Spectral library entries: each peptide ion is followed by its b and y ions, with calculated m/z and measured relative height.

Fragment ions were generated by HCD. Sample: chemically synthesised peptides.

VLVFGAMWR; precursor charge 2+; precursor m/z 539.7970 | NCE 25
175.119 3 y1
213.160 96 b2
312.228 31 b3
361.198 4 y2
384.187 4 y6²⁺
433.721 16 y7²⁺
459.297 3 b4
490.263 2 y8²⁺
492.239 6 y3
563.276 6 y4
587.355 1 b6
620.297 62 y5
767.366 100 y6
866.434 97 y7
979.518 8 y8

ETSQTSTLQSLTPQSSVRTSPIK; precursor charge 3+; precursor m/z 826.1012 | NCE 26
147.113 5 y1
231.098 13 b2
357.250 5 y3
487.785 5 y9²⁺
547.236 6 b5
600.341 64 y11²⁺
650.865 40 y12²⁺
707.407 19 y13²⁺
750.923 64 y14²⁺
814.952 79 y15²⁺
848.400 5 b8
871.494 55 y16²⁺
922.018 49 y17²⁺
965.534 100 y18²⁺
1016.058 100 y19²⁺
1080.087 14 y20²⁺
1123.603 40 y21²⁺
1199.674 22 y11

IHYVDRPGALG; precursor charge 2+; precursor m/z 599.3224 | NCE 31
189.123 2 y2
251.150 58 b2
414.214 17 b3
505.264 5 b9²⁺
513.282 2 b4
542.780 69 y10²⁺
561.806 4 b10²⁺
570.336 5 y6
685.363 10 y7
784.431 30 y8
947.495 100 y9
1009.521 1 b9
1084.553 2 y10

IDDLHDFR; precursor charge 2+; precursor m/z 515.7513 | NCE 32
175.119 10 y1
229.118 15 b2
287.640 30 y4²⁺
322.187 100 y2
344.145 39 b3
344.182 19 y5²⁺
401.696 26 y6²⁺
437.214 29 y3
457.229 1 b4
459.209 51 y7²⁺
574.273 49 y4
594.288 3 b5
687.357 22 y5
709.315 10 b6
802.384 31 y6
917.411 46 y7

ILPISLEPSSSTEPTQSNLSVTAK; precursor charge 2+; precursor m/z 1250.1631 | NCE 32
147.113 9 y1
218.150 10 y2
227.175 31 b2
319.198 39 y3
324.228 42 b3
418.266 12 y4
437.312 9 b4
505.298 31 y5
524.344 26 b5
618.382 11 y6
732.425 14 y7
766.471 23 b7
775.389 1 y15²⁺
819.457 27 y8
867.431 20 y17²⁺
931.953 1 y18²⁺
947.516 8 y9
1037.588 1 b10
1048.563 3 y10
1137.079 11 y22²⁺
1145.616 90 y11
1274.659 11 y12
1375.706 11 y13
1462.738 12 y14
1549.770 8 y15
1636.802 7 y16
1733.855 100 y17
1862.898 11 y18
1975.982 3 y19

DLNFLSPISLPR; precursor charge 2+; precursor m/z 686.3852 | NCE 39
175.119 8 y1
229.118 41 b2
272.172 25 y2
341.716 2 y6²⁺
343.161 44 b3
385.256 5 y3
472.288 14 y4
490.230 12 b4
585.372 4 y5
682.425 74 y6
769.457 100 y7
882.541 59 y8
1029.609 23 y9
1143.652 9 y10

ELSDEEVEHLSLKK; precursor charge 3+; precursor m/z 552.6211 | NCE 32
147.113 21 y1
243.134 8 b2
275.208 10 y2
363.237 5 y6²⁺
388.292 3 y3
427.758 6 y7²⁺
475.324 16 y4
477.293 15 y8²⁺
541.814 22 y9²⁺
588.408 9 y5
606.335 49 y10²⁺
663.849 45 y11²⁺
707.365 100 y12²⁺
725.467 15 y6
763.907 2 y13²⁺
854.509 18 y7
953.578 11 y8
1082.620 4 y9
1211.663 2 y10

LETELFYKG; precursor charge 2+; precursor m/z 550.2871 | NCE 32
204.134 45 y2
243.134 86 b2
344.182 55 b3
367.198 48 y3
473.224 11 b4
514.266 39 y4
627.350 34 y5
756.393 16 y6
857.440 100 y7
986.483 35 y8

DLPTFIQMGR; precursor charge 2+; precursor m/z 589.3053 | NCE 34
175.119 45 y1
229.118 22 b2
232.140 7 y2
326.171 2 b3
363.181 15 y3
376.200 1 y6²⁺
426.723 1 y7²⁺
427.219 2 b4
475.250 100 y8²⁺
491.239 39 y4
574.287 1 b5
604.324 53 y5
751.392 86 y6
852.440 59 y7
949.492 55 y8

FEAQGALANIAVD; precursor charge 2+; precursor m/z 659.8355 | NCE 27
134.045 6 y1
233.113 69 y2
277.118 25 b2
304.150 10 y3
348.155 7 b3
476.214 9 b4
533.235 3 b5
604.273 23 b6
715.398 5 y7
717.357 17 b7
788.394 17 b8
902.437 100 b9
1015.521 32 b10
1086.558 36 b11

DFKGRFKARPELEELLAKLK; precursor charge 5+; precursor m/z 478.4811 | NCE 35
147.113 22 y1
230.168 7 y4²⁺
260.197 35 y2
263.103 4 b2
286.710 14 y5²⁺
302.664 1 b5²⁺
343.252 4 y6²⁺
388.292 21 y3
440.245 2 b7²⁺
444.911 6 b11³⁺
459.329 100 y4
482.605 8 b12³⁺
525.619 52 b13³⁺
553.815 2 b9²⁺
568.634 74 b14³⁺
572.413 37 y5
604.320 1 b5
606.328 7 b15³⁺
666.733 2 y17³⁺
666.862 6 b11²⁺
685.497 4 y6
710.400 1 b18³⁺
723.404 6 b12²⁺
787.926 33 b13²⁺
814.540 1 y7
852.447 61 b14²⁺
908.989 6 b15²⁺
965.531 2 b16²⁺

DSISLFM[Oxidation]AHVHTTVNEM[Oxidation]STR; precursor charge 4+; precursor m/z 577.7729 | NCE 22
203.066 11 b2
316.150 4 b3
363.199 4 y3
559.271 4 b10²⁺
598.275 16 y15³⁺
635.970 16 y16³⁺
639.277 4 y5
664.980 100 y17³⁺
702.675 40 y18³⁺
753.320 4 y6
896.909 7 y15²⁺

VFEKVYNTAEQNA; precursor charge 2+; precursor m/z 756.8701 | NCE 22
204.098 83 y2
247.144 41 b2
332.156 58 y3
376.187 16 b3
461.199 33 y4
491.256 10 b8²⁺
504.282 22 b4
526.774 15 b9²⁺
532.236 20 y5
591.295 44 b10²⁺
603.350 60 b5
633.284 34 y6
633.802 11 y11²⁺
655.325 59 b11²⁺
712.346 81 b12²⁺
747.327 56 y7
766.413 100 b6
880.456 42 b7
910.390 24 y8
981.504 36 b8
1052.541 72 b9
1137.553 12 y10
1181.584 85 b10
1266.596 15 y11
1309.642 56 b11